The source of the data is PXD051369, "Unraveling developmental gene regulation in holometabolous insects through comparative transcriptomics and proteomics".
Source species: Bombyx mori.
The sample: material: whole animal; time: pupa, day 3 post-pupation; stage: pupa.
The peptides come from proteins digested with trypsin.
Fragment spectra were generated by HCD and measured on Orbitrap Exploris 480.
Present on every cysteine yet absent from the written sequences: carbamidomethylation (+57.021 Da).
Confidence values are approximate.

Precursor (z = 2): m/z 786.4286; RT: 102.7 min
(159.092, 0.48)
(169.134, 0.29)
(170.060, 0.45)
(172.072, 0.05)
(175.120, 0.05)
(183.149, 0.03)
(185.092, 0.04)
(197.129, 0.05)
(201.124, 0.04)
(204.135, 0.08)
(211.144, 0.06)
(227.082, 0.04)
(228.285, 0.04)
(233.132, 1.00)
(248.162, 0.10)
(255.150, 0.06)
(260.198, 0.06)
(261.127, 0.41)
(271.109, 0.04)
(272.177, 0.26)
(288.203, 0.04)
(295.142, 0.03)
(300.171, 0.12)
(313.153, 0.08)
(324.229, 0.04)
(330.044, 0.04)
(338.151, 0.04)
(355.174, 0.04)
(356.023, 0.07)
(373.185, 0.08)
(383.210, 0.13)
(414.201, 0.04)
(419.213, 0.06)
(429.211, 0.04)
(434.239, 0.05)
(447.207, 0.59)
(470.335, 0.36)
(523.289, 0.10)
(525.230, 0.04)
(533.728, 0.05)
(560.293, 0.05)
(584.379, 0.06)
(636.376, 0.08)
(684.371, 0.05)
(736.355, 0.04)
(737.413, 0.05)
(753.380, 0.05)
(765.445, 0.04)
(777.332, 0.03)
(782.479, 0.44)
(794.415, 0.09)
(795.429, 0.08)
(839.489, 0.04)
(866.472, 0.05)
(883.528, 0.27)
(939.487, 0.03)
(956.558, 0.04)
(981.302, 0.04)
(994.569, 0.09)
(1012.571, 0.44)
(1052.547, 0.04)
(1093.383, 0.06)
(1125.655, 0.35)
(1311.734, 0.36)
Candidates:
1. M[Oxidation]IWIETPTNPLLK (prob. 99%)
Modifications: oxidation on M1 | Molecular formula: C73H118N16O20S | Precursor mass error: -0.2 ppm | Matched intensity: 72% | Cleavages seen: 8 of 12 | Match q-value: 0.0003 | Protein match: cystathionine gamma-lyase (692801, Q2F6B7) | Organism: Bombyx mori | Measured neutral mass: 1570.843 Da
Matched peaks:
(159.092, 0.48) immonium W
(169.134, 0.29) unknown
(170.060, 0.45) unknown
(172.072, 0.05) unknown
(175.120, 0.05) unknown
(183.149, 0.03) PL-CO internal
(185.092, 0.04) unknown
(197.129, 0.05) b2-CH4SO
(201.124, 0.04) unknown
(204.135, 0.08) unknown
(211.144, 0.06) PL internal
(227.082, 0.04) unknown
(228.285, 0.04) unknown
(233.132, 1.00) a2
(248.162, 0.10) unknown
(255.150, 0.06) unknown
(260.198, 0.06) y2
(261.127, 0.41) b2
(271.109, 0.04) unknown
(272.177, 0.26) IW-CO internal
(288.203, 0.04) unknown
(295.142, 0.03) PTN-H2O internal
(300.171, 0.12) IW internal
(313.153, 0.08) PTN internal
(324.229, 0.04) PLL internal
(330.044, 0.04) unknown
(338.151, 0.04) unknown
(355.174, 0.04) unknown
(356.023, 0.07) unknown
(373.185, 0.08) unknown
(383.210, 0.13) b3-CH4SO
(414.201, 0.04) TPTN internal
(419.213, 0.06) a3
(429.211, 0.04) WIE internal
(434.239, 0.05) unknown
(447.207, 0.59) b3
(470.335, 0.36) y4
(523.289, 0.10) PTNPL internal
(525.230, 0.04) unknown
(533.728, 0.05) unknown
(560.293, 0.05) b4
(584.379, 0.06) y5
(636.376, 0.08) PTNPLL internal
(684.371, 0.05) unknown
(736.355, 0.04) unknown
(737.413, 0.05) unknown
(753.380, 0.05) unknown
(765.445, 0.04) y7-NH3
(777.332, 0.03) unknown
(782.479, 0.44) y7
(794.415, 0.09) unknown
(795.429, 0.08) unknown
(839.489, 0.04) unknown
(866.472, 0.05) unknown
(883.528, 0.27) y8
(939.487, 0.03) unknown
(956.558, 0.04) unknown
(981.302, 0.04) unknown
(994.569, 0.09) y9-H2O
(1012.571, 0.44) y9
(1052.547, 0.04) unknown
(1093.383, 0.06) unknown
(1125.655, 0.35) y10
(1311.734, 0.36) y11